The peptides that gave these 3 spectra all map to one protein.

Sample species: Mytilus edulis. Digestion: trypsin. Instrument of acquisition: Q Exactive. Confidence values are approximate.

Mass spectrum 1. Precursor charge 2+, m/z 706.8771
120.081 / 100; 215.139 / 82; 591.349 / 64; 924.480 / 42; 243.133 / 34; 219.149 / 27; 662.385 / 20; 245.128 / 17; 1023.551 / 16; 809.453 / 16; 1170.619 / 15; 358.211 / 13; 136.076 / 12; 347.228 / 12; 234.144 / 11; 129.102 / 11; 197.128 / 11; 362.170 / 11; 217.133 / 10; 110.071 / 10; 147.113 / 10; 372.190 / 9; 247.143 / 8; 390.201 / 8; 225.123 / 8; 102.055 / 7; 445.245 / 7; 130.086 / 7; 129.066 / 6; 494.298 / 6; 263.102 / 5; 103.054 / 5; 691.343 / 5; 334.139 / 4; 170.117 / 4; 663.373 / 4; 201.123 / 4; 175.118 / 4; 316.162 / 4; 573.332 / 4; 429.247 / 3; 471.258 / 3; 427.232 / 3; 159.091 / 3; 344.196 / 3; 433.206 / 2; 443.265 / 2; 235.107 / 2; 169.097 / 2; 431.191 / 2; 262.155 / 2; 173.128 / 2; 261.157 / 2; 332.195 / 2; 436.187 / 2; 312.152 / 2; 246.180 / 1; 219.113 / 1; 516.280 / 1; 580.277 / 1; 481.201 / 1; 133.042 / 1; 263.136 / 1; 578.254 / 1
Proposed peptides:
* EIFVDFAPFLSK | 0.99
Ion assignments: 120.081 Imm-F; 215.139 a2; 591.349 y5; 924.480 y8; 243.133 b2; 219.149 int FV-CO; 662.385 y6; 245.128 int PF; 1023.551 y9; 809.453 y7; 1170.619 y10; 358.211 int PFL; 347.228 y3; 234.144 y2; 129.102 y1-H2O; 362.170 int FVD; 217.133 int PF-CO; 147.113 y1; 372.190 b3-H2O; 247.143 int FV; 390.201 b3; 225.123 b2-H2O; 102.055 a1; 445.245 int PFLS; 130.086 y1-NH3; 494.298 y4; 263.102 int DF; 334.139 int DFA; 201.123 int LS; 316.162 int FAP; 429.247 int APFL; 471.258 b4-H2O; 433.206 int VDFA; 235.107 int DF-CO; 169.097 int AP; 431.191 int DFAP; 173.128 int LS-CO; 261.157 int IF; 219.113 int FA

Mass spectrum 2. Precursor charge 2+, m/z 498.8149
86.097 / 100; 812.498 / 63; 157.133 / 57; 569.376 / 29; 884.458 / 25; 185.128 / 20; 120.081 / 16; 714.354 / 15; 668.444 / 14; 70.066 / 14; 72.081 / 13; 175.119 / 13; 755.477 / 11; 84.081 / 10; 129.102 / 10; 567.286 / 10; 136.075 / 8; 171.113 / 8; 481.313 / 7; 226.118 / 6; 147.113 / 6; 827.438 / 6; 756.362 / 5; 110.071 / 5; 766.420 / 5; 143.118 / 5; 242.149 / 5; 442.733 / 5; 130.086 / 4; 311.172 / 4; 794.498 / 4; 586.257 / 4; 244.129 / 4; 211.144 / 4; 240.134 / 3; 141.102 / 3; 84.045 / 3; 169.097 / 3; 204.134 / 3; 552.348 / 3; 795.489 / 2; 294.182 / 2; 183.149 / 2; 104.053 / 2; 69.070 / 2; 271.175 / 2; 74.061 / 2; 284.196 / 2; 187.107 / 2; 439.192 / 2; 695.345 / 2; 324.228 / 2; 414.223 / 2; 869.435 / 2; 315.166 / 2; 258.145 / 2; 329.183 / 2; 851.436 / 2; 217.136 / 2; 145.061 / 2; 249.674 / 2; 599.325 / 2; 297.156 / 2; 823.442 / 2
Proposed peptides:
* ALGSVAPLLR | 0.99
Ion assignments: 86.097 Imm-L/I; 812.498 y8; 157.133 a2; 569.376 y5; 185.128 b2; 668.444 y6; 70.066 Imm-P; 72.081 Imm-V; 175.119 y1; 755.477 y7; 171.113 int LG; 481.313 y4-NH3; 226.118 int GSV-H2O; 143.118 int LG-CO; 242.149 b3; 311.172 b4-H2O; 244.129 int GSV; 211.144 int PL; 240.134 int LGS-H2O; 141.102 int AP-CO; 169.097 int AP; 552.348 y5-NH3; 183.149 int PL-CO; 271.175 y2-NH3; 187.107 int SV; 324.228 int PLL; 315.166 int GSVA; 258.145 int LGS; 329.183 b4; 145.061 int GS

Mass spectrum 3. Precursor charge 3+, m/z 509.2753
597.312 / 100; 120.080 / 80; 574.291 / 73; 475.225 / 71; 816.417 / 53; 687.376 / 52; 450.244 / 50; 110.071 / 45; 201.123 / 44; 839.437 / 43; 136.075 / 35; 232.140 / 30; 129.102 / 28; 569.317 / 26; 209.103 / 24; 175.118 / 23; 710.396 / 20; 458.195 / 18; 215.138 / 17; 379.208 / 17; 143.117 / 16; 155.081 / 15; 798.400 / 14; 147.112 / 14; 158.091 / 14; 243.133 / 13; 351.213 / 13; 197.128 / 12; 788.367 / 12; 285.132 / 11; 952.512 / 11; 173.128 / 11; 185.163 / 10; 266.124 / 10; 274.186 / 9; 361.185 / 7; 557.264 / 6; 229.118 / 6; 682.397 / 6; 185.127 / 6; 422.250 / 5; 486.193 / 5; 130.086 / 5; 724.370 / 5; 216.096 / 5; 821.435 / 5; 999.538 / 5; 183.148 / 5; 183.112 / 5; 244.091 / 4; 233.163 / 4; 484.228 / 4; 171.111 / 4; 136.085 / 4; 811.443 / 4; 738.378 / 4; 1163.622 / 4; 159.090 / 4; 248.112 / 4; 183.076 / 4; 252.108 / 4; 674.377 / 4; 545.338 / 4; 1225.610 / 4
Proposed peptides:
* HAGLAFIELVNEGR | 0.99
Ion assignments: 597.312 b6; 120.080 Imm-F; 574.291 y5; 475.225 y4; 816.417 y7; 687.376 y6; 450.244 b5; 110.071 Imm-H; 839.437 b8; 232.140 y2; 569.317 a6; 209.103 b2; 175.118 y1; 710.396 b7; 458.195 y4-NH3; 215.138 int IE-CO; 379.208 b4; 143.117 int GL-CO; 158.091 y1-NH3; 243.133 int IE; 351.213 a4; 266.124 b3; 361.185 y3; 557.264 y5-NH3; 682.397 a7; 185.127 int LA; 422.250 a5; 216.096 int NE-CO; 821.435 b8-H2O; 244.091 int NE; 171.111 int GL; 811.443 a8; 248.112 b3-H2O

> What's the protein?
NBEA (MEDL_22140, A0A8S3RH47).